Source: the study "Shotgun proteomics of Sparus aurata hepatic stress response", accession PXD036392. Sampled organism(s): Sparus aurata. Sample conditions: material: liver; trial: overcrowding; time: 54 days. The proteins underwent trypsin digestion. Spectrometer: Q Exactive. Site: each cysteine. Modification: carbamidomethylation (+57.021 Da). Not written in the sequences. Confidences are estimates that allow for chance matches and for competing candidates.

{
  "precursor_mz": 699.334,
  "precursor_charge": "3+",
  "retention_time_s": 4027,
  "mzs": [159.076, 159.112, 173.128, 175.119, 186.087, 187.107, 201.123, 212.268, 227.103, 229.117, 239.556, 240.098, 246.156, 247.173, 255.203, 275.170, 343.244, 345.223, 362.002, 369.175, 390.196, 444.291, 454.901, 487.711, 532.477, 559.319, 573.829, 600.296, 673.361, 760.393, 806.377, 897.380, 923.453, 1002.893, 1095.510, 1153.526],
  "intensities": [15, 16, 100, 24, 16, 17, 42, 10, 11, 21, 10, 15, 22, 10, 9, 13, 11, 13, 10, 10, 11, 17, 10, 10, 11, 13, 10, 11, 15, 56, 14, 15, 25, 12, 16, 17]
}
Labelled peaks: 175.119 = y1 | 246.156 = y2 | 345.223 = y3 | 444.291 = y4 | 559.319 = y5 | 673.361 = y6 | 760.393 = y7 | 923.453 = y8 | 1095.510 = y10 | 201.123 = b2 | 600.296 = b6 | 369.175 = b4-NH3 | 173.128 = a2 | 159.076 = TG internal | 186.087 = AN internal
Peptide matches:
#1 TVANVDVGSTGGDYSNDVVAR [99%]
PTMs: none | Calculated monoisotopic mass: 2094.9818 Da | Matched intensity: 60% | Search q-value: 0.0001 | Organism: Sparus aurata | Neutral mass: 2094.980 Da | Order taken from the database: T1-V2, A3-D6, V7-G11, G12-D13